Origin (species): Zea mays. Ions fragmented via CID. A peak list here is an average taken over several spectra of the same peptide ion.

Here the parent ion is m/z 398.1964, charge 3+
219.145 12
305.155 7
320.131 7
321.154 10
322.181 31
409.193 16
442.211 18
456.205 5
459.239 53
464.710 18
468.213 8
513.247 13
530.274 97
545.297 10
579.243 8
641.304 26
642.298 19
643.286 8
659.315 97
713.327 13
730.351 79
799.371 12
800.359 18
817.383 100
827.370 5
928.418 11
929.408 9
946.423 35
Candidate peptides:
  FVESAEAHFR | 99%
Chemical formula: C54H77N15O16
Calculated monoisotopic mass: 1191.5673 Da
Matched intensity: 93%
Backbone bonds with an ion: 7 of 9
Peaks accounted for:
322.181 y2
459.239 y3
530.274 y4
659.315 y5
730.351 y6
817.383 y7
409.193 y7++
946.423 y8
305.155 y2-NH3
442.211 y3-NH3
513.247 y4-NH3
641.304 y5-H2O
321.154 y5-H2O++
713.327 y6-NH3
799.371 y7-H2O
800.359 y7-NH3
928.418 y8-H2O
464.710 y8-H2O++
219.145 a2
642.298 y5-H2O M+1
929.408 y8-H2O M+1